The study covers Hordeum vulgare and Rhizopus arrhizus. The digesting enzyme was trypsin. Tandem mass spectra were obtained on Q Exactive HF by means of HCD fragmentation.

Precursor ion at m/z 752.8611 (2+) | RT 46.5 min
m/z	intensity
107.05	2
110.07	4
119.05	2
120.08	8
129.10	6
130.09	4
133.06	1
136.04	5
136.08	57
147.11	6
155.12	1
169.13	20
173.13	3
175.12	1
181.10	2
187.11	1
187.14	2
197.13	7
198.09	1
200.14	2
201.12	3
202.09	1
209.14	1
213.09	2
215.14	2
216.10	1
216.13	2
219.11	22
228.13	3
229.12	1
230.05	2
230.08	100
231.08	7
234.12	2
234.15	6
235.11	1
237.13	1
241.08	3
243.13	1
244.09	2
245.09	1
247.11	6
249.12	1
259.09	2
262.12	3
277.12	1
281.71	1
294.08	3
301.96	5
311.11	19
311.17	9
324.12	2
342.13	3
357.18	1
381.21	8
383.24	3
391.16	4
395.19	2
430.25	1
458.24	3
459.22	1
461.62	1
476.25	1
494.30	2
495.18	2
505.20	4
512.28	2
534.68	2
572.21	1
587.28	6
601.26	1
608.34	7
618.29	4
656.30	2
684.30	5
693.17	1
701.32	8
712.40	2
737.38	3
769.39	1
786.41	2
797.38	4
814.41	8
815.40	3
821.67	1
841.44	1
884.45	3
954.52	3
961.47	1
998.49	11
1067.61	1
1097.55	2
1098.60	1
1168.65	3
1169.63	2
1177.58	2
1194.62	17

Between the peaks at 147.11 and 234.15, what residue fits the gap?
gap=87.04; residue=serine (S); residue mass=87.03

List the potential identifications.
- YM(+15.99)PVNFENIFSK, probability 99%

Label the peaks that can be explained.
120.08 (imm. F); 129.10 (y1-H2O); 130.09 (y1-NH3); 136.08 (imm. Y); 147.11 (y1); 216.13 (y2-H2O); 234.15 (y2); 247.11 (b2-CH4SO); 311.11 (b2); 311.17 (internal-PVN); 357.18 (internal-ENI); 381.21 (y3); 391.16 (internal-NFE); 458.24 (internal-PVNF); 494.30 (y4); 505.20 (internal-NFEN); 587.28 (internal-PVNFE); 608.34 (y5); 701.32 (internal-PVNFEN); 737.38 (y6); 884.45 (y7); 998.49 (y8); 1097.55 (y9); 1177.58 (y10-NH3); 1194.62 (y10)

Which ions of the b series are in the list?
b2.

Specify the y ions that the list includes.
y1, y2, y3, y4, y5, y6, y7, y8, y9 and y10.